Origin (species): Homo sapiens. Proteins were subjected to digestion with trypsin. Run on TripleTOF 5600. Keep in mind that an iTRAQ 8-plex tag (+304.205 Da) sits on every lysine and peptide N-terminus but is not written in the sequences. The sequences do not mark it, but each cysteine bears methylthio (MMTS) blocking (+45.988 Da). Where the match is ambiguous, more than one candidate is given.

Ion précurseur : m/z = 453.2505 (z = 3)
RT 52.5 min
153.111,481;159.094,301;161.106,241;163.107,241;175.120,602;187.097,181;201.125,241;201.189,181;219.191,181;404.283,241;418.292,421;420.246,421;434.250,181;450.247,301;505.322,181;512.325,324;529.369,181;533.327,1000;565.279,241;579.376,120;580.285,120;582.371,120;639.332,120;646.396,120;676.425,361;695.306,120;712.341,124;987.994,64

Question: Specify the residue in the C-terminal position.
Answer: R = arginine.

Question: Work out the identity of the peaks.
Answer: 175.120: y1, 450.247: y3, 565.279: y4, 712.341: y5, 418.292: b1, 533.327: b2, 646.396: b3, 695.306: y5-NH3, 505.322: a2

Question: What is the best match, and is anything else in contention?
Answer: IDLFDFQR
Confidence in the match: firm, 99%
Not ruled out: none in contention

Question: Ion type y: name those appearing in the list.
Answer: y1, y3, y4 and y5.

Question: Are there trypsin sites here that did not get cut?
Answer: No.